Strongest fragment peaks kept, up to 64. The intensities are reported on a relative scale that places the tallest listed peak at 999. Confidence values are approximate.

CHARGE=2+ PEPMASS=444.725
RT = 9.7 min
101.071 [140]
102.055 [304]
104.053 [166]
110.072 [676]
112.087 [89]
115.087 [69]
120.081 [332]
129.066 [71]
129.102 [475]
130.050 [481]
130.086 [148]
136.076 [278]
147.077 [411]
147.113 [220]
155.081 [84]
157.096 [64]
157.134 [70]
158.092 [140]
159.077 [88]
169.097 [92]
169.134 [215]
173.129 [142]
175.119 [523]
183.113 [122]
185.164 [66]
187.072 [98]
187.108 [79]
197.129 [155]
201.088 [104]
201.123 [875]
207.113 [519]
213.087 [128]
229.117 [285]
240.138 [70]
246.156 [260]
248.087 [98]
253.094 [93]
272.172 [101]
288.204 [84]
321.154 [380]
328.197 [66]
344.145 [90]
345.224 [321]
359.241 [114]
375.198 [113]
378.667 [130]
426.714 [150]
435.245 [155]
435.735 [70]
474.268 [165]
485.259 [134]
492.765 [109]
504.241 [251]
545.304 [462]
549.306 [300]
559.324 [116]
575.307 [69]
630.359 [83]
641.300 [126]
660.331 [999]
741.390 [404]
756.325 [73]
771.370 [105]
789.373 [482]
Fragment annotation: imm(E) (102.06); imm(R-NH3) (112.09); y1-NH3 (158.09); y1 (175.12); a2 (201.12); b2 (229.12); y2 (288.20); y3-NH3 (328.20); b3 (344.15); y3 (345.22); y4 (474.27); y5 (545.30); y6 (660.33); y7-H2O (771.37); y7 (789.37)
Putative IDs:
  VEDAEGLR: very strong
PTMs: none; Molecular formula: C36H61N11O15; Theoretical neutral mass: 887.4349 Da; Matched intensity: 36%; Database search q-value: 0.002; Observed mass: 887.435 Da; Cleavage: one end was not made by the enzyme; Stretches of unproven order: none

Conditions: The sample was taken from Saccharomyces cerevisiae. The sample: material: affinity-purified protein complexes from cell lysate; medium: YPD rich medium; time: grown to OD600 1.0; extract: anti-FLAG or IgG bead affinity purification, on-bead trypsin digest. Digestion was done with trypsin. Fragmentation: HCD; instrument: Q Exactive HF.